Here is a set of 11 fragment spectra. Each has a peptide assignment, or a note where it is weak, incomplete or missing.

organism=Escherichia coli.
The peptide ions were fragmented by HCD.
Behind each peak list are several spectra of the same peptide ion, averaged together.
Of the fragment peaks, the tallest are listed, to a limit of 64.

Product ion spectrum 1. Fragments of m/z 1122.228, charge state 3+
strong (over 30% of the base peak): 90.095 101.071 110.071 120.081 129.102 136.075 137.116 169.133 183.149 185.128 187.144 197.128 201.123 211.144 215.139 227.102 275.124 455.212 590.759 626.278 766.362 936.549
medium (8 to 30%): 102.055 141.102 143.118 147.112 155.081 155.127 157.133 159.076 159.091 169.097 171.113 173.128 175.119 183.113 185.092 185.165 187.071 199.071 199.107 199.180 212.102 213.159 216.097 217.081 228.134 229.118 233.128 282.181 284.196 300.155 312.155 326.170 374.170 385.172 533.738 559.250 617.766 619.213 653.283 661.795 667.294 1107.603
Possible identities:
* HHQTYVN[+0.9840]NANAALESLPEFANLPVEELITK[+0.9840] (confidence 25%)
* HHQTYVNN[+0.9840]ANAALESLPEFANLPVEELITK[+0.9840] (confidence 20%)
* HHQTYVNNAN[+0.9840]AALESLPEFANLPVEELITK[+0.9840] (confidence 5%)
* HHQ[+0.9840]TYVNNANAALESLPEFANLPVEELITK[+0.9840] (confidence 5%)
The fragments leave the site open.
Marked peaks, taking the likeliest candidate: 101.071 imm. Q | 102.055 imm. E | 110.071 imm. H | 120.081 imm. F | 136.075 imm. Y | 275.124 b2 | 326.170 internal PVE | 374.170 internal PEF | 385.172 b3-H2O | 455.212 internal PVEE | 533.738 b9^2+ | 559.250 internal PEFAN | 590.759 b10^2+ | 617.766 b11-NH3^2+ | 626.278 b11^2+ | 653.283 b12-NH3^2+ | 661.795 b12^2+ | 667.294 b5 | 766.362 b6

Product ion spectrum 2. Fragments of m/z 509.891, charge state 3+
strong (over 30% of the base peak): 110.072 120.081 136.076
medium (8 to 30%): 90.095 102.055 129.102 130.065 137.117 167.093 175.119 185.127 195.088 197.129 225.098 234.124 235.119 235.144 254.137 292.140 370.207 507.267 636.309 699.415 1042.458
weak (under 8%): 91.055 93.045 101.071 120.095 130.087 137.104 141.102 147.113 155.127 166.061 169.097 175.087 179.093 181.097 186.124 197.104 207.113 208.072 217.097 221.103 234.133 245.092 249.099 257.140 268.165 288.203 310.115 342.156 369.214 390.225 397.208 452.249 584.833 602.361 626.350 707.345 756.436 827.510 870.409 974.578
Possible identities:
* NFSHGDYAEHGQR[+10.0083] (confidence 99%)
Marked peaks: 101.071 imm. Q | 102.055 imm. E | 110.072 imm. H | 120.081 imm. F | 136.076 imm. Y | 167.093 internal HG-CO | 185.127 y1 | 195.088 internal HG | 197.104 internal SH-CO | 225.098 internal SH | 234.124 a2 | 245.092 b2-NH3 | 254.137 y4^2+ | 310.115 internal HGD | 370.207 y3 | 507.267 y4 | 636.309 y5 | 707.345 y6 | 870.409 y7 | 1042.458 y9

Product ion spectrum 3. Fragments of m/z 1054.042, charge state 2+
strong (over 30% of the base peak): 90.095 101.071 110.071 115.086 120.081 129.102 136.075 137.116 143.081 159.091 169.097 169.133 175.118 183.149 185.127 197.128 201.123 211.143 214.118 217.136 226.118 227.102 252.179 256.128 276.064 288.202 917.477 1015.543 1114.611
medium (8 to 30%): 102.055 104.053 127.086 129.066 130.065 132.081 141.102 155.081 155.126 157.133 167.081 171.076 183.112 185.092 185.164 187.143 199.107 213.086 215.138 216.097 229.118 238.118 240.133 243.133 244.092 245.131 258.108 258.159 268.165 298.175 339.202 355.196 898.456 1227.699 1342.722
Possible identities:
* LMAGSTGFDLVVPSASFLER[+10.0083] (confidence 90%)
Marked peaks: 102.055 imm. E | 104.053 imm. M | 120.081 imm. F | 185.127 y1 | 217.136 a2 | 245.131 b2 | 898.456 y8-H2O | 1015.543 y9 | 1114.611 y10 | 1227.699 y11 | 1342.722 y12

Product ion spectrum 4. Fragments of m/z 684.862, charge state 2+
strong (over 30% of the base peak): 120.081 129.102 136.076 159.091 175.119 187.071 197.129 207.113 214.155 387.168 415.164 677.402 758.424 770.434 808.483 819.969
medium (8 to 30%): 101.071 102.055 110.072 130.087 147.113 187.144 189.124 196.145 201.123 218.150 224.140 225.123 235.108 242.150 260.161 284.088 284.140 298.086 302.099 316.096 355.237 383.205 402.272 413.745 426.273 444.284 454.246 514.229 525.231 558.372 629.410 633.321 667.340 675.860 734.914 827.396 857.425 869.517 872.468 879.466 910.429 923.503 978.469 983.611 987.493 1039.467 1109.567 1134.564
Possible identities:
* QLGEDPWVAIAK[+42.0106] (confidence 90%)
Marked peaks: 101.071 a1 | 102.055 imm. E | 159.091 imm. W | 189.124 y1 | 214.155 a2 | 224.140 b2-H2O | 225.123 b2-NH3 | 242.150 b2 | 260.161 y2 | 284.088 internal GED-H2O | 302.099 internal GED | 355.237 y3-H2O | 383.205 internal PWV | 413.745 y7^2+ | 426.273 y4-H2O | 444.284 y4 | 454.246 internal PWVA | 525.231 b5-H2O | 675.860 p-H2O^2+ | 923.503 y8-H2O | 978.469 b9-H2O | 1109.567 b10

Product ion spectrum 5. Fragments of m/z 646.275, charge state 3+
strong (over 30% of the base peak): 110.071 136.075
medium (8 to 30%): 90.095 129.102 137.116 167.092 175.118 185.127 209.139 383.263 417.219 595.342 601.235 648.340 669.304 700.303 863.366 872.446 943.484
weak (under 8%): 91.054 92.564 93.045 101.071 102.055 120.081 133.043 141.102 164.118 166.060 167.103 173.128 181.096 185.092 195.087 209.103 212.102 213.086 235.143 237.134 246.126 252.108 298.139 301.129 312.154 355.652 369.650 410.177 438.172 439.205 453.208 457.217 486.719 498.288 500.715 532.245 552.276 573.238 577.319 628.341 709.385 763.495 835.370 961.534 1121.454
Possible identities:
* HVDTVC[+47.9847]ISSYDHDNQR (confidence 99%)
Marked peaks: 101.071 imm. Q | 110.071 imm. H | 136.075 imm. Y | 175.118 y1 | 209.139 a2 | 237.134 b2 | 417.219 y3 | 453.208 b4 | 532.245 y4 | 552.276 b5 | 669.304 y5 | 1121.454 y9

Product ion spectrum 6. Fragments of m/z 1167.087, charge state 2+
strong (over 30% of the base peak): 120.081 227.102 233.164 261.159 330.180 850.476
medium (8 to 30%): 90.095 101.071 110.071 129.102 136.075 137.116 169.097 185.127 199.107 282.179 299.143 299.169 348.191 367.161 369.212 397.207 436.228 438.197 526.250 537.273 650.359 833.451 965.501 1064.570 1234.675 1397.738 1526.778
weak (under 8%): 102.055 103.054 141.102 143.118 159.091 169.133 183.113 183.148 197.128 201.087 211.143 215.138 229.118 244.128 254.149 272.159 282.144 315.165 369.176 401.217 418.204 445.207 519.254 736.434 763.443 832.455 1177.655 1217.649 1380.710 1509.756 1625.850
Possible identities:
* F[+0.9840]LSAPEAVEYGLVDSILTHR[+0.9840]N (confidence 35%)
* F[+0.9840]LSAPEAVEYGLVDSILTHRN[+0.9840] (confidence 25%)
* EPADEIAQALLNNTYTLFNVP (confidence 15%)
Marked peaks, taking the likeliest candidate: 102.055 imm. E | 110.071 imm. H | 120.081 imm. F | 136.075 imm. Y | 244.128 b2-H2O | 736.434 y6-H2O

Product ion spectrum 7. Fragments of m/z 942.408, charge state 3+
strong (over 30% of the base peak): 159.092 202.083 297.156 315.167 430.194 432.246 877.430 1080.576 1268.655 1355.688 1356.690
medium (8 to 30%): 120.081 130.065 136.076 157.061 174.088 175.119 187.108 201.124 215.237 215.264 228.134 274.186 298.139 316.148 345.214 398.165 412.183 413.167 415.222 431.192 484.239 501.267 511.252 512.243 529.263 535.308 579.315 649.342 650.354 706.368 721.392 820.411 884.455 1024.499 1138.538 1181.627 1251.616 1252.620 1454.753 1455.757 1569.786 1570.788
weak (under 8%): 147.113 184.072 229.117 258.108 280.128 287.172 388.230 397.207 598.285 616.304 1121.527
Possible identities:
* YWHDGGQWNDDAELNFGNGNFNVR (confidence 75%)
* YWHN[+0.9840]GGQWNDDAELNFGNGNFNVR (confidence 10%)
Marked peaks, taking the likeliest candidate: 120.081 imm. F | 136.076 imm. Y | 159.092 imm. W | 175.119 y1 | 274.186 y2 | 388.230 y3 | 535.308 y4 | 649.342 y5 | 706.368 y6 | 820.411 y7 | 877.430 y8 | 1024.499 y9 | 1121.527 y10-NH3 | 1138.538 y10 | 1251.616 y11 | 1252.620 y11 M+1

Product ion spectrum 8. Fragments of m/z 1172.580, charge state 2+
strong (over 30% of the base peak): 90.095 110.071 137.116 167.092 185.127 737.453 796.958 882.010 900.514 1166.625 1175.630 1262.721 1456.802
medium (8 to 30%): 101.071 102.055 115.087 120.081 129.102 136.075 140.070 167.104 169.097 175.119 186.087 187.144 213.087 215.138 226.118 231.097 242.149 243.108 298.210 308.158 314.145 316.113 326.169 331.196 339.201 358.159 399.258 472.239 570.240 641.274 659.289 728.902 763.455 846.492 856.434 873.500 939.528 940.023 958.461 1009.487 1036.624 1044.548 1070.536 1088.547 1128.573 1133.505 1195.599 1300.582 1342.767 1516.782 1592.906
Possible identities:
* NQAFKNGEFIEITEK[+8.0142]DTEGR[+10.0083] (confidence 90%)
Marked peaks: 101.071 imm. Q | 102.055 imm. E | 120.081 imm. F | 185.127 y1 | 242.149 y2 | 243.108 b2 | 314.145 b3 | 472.239 y4 | 570.240 y5-NH3 | 1195.599 y10

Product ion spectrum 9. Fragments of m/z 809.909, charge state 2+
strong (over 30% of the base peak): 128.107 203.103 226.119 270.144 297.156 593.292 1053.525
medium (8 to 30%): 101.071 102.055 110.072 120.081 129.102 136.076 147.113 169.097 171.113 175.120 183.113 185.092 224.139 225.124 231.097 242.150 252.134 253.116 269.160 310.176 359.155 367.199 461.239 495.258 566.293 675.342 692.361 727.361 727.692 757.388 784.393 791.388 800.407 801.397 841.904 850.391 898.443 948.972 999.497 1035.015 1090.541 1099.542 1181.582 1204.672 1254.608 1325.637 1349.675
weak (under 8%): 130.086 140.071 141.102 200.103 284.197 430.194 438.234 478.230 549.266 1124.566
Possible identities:
* [+42.0106]-INPAGAPTYVPGEYK (confidence 99%)
Marked peaks: 102.055 imm. E | 128.107 a1 | 129.102 y1-H2O | 130.086 y1-NH3 | 136.076 imm. Y | 141.102 internal PA-CO | 147.113 y1 | 169.097 internal PA | 200.103 internal AGA | 226.119 internal PAG | 242.150 a2 | 252.134 b2-H2O | 253.116 b2-NH3 | 270.144 b2 | 297.156 internal PAGA | 310.176 y2 | 367.199 b3 | 438.234 b4 | 461.239 internal PTYV | 478.230 b5-NH3 | 495.258 b5 | 549.266 b6-NH3 | 566.293 b6 | 593.292 y5 | 675.342 y13^2+ | 692.361 y6 | 801.397 p-NH3^2+ | 1053.525 y9 | 1124.566 y10 | 1181.582 y11 | 1349.675 y13

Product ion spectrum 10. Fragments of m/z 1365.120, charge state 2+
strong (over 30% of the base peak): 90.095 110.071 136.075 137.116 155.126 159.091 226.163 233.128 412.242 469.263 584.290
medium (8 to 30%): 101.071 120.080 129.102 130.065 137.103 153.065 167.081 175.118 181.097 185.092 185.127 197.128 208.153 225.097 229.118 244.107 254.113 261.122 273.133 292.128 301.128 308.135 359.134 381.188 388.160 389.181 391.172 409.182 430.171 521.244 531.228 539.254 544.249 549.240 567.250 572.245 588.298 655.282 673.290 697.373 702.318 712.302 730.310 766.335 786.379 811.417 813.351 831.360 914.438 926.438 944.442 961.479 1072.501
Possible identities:
* SAPSSHYTLQLSSSSNYDNLN[+0.9840]GWAK[+0.9840] (confidence 45%)
* SAPSSHYTLQLSSSSN[+0.9840]YDNLNGWAK[+0.9840] (confidence 5%)
* SAPSSHYTLQLSSSSNYDN[+0.9840]LNGWAK[+0.9840] (confidence 5%)
The fragments leave the site open.
Marked peaks, taking the likeliest candidate: 101.071 imm. Q | 110.071 imm. H | 136.075 imm. Y | 159.091 imm. W | 359.134 internal N[+0.9840]GW | 388.160 internal SHY | 409.182 internal PSSH | 430.171 internal N[+0.9840]GWA | 539.254 a6 | 549.240 b6-H2O | 567.250 b6 | 572.245 internal PSSHY | 673.290 internal PSSHYT | 702.318 a7 | 712.302 b7-H2O | 730.310 b7 | 813.351 b8-H2O | 831.360 b8 | 926.438 b9-H2O | 944.442 b9 | 1072.501 b10

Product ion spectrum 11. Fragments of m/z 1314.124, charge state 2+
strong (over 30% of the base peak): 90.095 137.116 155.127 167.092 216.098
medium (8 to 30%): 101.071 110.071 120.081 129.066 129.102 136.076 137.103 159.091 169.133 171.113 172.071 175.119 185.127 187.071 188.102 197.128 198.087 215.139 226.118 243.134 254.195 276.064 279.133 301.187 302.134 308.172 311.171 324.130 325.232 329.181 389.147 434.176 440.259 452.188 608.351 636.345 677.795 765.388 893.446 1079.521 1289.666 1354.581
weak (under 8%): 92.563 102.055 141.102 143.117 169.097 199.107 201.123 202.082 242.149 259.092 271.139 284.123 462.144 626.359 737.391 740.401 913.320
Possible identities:
* NTLLH[+57.0215]EQWCD[+57.0215]LLEENSVD[+57.0215]AVK (confidence 30%)
* NTLLH[+57.0215]EQWCD[+57.0215]LLE[+57.0215]ENSVDAVK (confidence 30%)
* NTLLH[+57.0215]EQWCD[+57.0215]LLEE[+57.0215]NSVDAVK (confidence 30%)
The fragments leave the site open.
Marked peaks, taking the likeliest candidate: 101.071 imm. Q | 102.055 imm. E | 110.071 imm. H | 129.102 y1-H2O | 159.091 imm. W | 188.102 a2 | 198.087 b2-H2O | 216.098 b2 | 301.187 a3 | 311.171 b3-H2O | 329.181 b3 | 389.147 internal CD[+57.0215]L | 434.176 internal H[+57.0215]EQ-H2O | 452.188 internal H[+57.0215]EQ | 462.144 internal WCD[+57.0215] | 608.351 a5 | 636.345 b5 | 677.795 b10^2+ | 737.391 a6 | 765.388 b6 | 893.446 b7 | 1079.521 b8 | 1354.581 b10